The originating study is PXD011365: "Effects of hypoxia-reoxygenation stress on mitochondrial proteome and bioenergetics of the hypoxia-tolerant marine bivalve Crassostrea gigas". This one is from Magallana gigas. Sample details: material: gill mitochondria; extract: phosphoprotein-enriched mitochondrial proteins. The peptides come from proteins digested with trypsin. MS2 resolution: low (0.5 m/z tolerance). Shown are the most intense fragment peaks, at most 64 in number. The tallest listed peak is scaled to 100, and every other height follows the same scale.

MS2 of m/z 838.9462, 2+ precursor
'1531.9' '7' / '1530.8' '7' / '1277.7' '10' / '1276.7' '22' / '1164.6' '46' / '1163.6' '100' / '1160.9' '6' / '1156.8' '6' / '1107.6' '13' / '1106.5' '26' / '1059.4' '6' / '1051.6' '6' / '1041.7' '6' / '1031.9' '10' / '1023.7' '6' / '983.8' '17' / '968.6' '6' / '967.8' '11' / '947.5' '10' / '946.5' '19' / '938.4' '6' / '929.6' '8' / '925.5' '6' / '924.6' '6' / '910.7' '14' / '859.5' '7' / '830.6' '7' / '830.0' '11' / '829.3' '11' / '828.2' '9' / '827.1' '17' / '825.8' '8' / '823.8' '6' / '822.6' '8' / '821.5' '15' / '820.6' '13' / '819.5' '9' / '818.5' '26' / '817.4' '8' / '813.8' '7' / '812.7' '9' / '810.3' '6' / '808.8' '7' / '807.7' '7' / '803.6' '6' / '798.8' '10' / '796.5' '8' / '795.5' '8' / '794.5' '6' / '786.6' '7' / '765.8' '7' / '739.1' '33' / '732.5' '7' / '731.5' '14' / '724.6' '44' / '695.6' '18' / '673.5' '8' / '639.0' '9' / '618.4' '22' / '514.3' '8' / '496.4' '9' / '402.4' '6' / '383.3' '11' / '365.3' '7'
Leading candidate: SLSLLGC(+57.02)QSITDAALK (99%)
Modifications: carbamidomethylation on C7
Elemental formula: C71H125N19O25S
Error: -2.2 ppm
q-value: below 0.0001
Precursor neutral mass: 1675.878 Da
Order not shown by the fragments: C7-Q8, T11-D12, A13-L15
Fragment assignments:
ion	m/z
y11+	1163.6
y11+ isotope	1164.6
y14++	739.1
y10+	1106.5
y8+	818.5
y12+	1276.7
y6+	618.4
b9+ or y9+	946.5
y13++	695.6
y7+	731.5
y10+ isotope	1107.6
b4-H2O+	383.3
prec-H2O++	830.0
y12+ isotope	1277.7
y8+ isotope	819.5
b5-H2O+	496.4
y12++	639.0
y15++	795.5
b5+	514.3
b15+	1530.8
b15+ isotope	1531.9
y7+ isotope	732.5
b8+	859.5
b10-H2O+	1041.7
y4+	402.4